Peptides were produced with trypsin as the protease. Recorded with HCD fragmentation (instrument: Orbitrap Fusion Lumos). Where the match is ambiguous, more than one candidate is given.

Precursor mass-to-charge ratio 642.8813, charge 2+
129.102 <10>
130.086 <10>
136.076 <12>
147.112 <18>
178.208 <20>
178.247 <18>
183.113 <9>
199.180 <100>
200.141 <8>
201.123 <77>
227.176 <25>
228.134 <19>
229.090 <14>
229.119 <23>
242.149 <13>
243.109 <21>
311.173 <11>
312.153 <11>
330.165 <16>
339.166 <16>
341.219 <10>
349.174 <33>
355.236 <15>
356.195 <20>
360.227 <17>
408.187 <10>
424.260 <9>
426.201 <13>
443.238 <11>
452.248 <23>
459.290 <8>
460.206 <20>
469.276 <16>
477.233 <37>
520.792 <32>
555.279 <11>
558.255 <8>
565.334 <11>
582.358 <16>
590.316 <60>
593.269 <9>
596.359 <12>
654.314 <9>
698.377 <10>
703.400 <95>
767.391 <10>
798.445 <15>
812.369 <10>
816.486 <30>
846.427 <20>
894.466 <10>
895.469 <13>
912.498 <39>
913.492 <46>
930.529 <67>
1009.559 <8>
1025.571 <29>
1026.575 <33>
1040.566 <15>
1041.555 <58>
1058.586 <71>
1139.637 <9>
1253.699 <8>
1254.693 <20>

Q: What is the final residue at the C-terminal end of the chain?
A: K = lysine.

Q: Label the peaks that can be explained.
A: 147.11 [y(1)], 349.17 [y(3)], 477.23 [y(4)], 590.32 [y(5)], 703.40 [y(6)], 816.49 [y(7)], 930.53 [y(8)], 1058.59 [y(9)], 227.18 [b(2)], 355.24 [b(3)], 469.28 [b(4)], 582.36 [b(5)], 129.10 [y(1)-H2O], 130.09 [y(1)-NH3], 460.21 [y(4)-NH3], 913.49 [y(8)-NH3], 1040.57 [y(9)-H2O], 1041.56 [y(9)-NH3], 520.79 [y(9)-H2O^2], 452.25 [b(4)-NH3], 565.33 [b(5)-NH3], 199.18 [a(2)], 200.14 [internal-NI-CO], 228.13 [internal-NI], 242.15 [internal-IQ], 243.11 [internal-QN], 341.22 [internal-NIL], 356.20 [internal-IQN]

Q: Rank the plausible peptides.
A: LIQNILLQSDK (prob. 99%)
Probable second peptide in the scan: VEGGNLTDIINTTHVNVK [z=3] - 229.12 [b(2)], 360.23 [y(3)], 459.29 [y(4)], 798.45 [y(7)], 912.50 [y(8)], 1025.57 [y(9)]